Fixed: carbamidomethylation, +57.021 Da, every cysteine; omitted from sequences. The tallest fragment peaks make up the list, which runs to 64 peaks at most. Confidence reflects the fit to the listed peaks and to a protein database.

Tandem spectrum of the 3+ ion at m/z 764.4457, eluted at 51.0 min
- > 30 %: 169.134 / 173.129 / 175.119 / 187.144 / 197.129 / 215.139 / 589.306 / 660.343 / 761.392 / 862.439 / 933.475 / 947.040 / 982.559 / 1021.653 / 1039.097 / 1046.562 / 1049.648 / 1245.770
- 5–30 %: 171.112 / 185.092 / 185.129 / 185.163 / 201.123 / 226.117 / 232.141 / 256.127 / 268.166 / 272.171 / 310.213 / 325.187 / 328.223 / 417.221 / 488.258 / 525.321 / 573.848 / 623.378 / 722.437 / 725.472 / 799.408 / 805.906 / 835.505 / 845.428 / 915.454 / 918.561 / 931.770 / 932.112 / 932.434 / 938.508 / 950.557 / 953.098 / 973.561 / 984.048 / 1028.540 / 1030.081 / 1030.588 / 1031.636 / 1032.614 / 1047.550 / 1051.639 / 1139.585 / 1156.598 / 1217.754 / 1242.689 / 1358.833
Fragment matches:
m/z 175.119: y1 +R
m/z 417.221: y3 +NQ
m/z 488.258: y4 +A
m/z 589.306: y5 +T
m/z 660.343: y6 +A
m/z 761.392: y7 +T
m/z 862.439: y8 +T
m/z 933.475: y9 +A
m/z 1046.562: y10 +L
m/z 1242.689: y12 +PV
m/z 947.040: y18^2
m/z 982.559: y19^2 +A
m/z 1039.097: y20^2 +I
m/z 215.139: b2 +TL
m/z 328.223: b3 +I
m/z 725.472: b7
m/z 1049.648: b10 +PQV
m/z 573.848: b11^2 +P
m/z 1245.770: b12 +V
m/z 1030.588: y20-NH3^2
m/z 197.129: b2-H2O
m/z 310.213: b3-H2O
m/z 1031.636: b10-H2O
m/z 1032.614: b10-NH3
m/z 187.144: a2
m/z 1021.653: a10
m/z 171.112: internal GL
m/z 185.129: internal IA
m/z 226.117: internal PQ
m/z 325.187: internal PQV
Top candidate: TLIAGLRPQVPVLATTATANQR
Chance of being right: 99%
Modified residues: none; Elemental formula: C100H175N31O30; Calculated monoisotopic mass: 2290.3121 Da; Matched intensity: 69%; Backbone bonds with an ion: 15 of 21; From protein: DNA 3'-5' helicase (FRAAL1185, Q0RRH2); Protein positions: 194-215; Species: Frankia alni; Stretches of unproven order: T1-L2, G5-R7, P8-V10, N20-Q21

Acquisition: Species of origin: Frankia alni ACN14a. Experimental condition: strain: ACN14a. Digested with trypsin. Data were collected on Q Exactive.